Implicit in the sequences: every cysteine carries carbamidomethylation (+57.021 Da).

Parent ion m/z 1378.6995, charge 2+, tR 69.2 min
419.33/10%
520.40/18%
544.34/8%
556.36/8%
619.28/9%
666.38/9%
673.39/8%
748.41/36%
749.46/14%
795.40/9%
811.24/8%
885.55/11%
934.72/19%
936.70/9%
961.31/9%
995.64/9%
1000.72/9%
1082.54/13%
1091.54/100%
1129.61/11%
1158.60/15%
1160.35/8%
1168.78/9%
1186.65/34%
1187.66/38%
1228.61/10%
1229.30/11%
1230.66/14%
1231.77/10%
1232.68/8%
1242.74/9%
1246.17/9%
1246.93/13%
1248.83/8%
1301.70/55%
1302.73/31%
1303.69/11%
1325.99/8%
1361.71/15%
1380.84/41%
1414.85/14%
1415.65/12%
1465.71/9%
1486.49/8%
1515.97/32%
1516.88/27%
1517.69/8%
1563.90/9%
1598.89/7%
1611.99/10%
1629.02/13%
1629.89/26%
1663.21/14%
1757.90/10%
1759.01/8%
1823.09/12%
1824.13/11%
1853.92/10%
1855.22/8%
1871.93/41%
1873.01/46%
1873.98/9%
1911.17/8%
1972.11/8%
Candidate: FVITDPLVNELTLDHDSVEVTASGGK
Chance of being right: 99%
Modified residues: none; Formula: C121H194N30O43; Share of listed intensity explained: 60%; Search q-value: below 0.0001; Neutral mass: 2755.384 Da
Peak identities: 419.33 -> y5, 520.40 -> y6, 619.28 -> y7, 748.41 -> y8, 934.72 -> y10, 1186.65 -> y12, 1301.70 -> y13, 1414.85 -> y14, 1515.97 -> y15, 1629.02 -> y16, 1757.90 -> y17, 1871.93 -> y18, 936.70 -> y18²⁺, 1091.54 -> y21²⁺, 673.39 -> b6, 885.55 -> b8, 1823.09 -> b16, 1248.83 -> b23²⁺, 1168.78 -> y12-H2O, 1611.99 -> y16-NH3, 1246.93 -> y24-H2O²⁺, 1325.99 -> b12-NH3, 749.46 -> y8 isotope, 1302.73 -> y13 isotope, 1415.65 -> y14 isotope, 1516.88 -> y15 isotope, 1759.01 -> y17 isotope, 1824.13 -> b16 isotope, 1873.01 -> y18 isotope

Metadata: The origin of the sample is Cutibacterium granulosum DSM 20700. The peptides result from digestion with trypsin. Fragment spectra were generated by CID and measured on Orbitrap Fusion Lumos. Fragment m/z values are accurate only to about 0.5.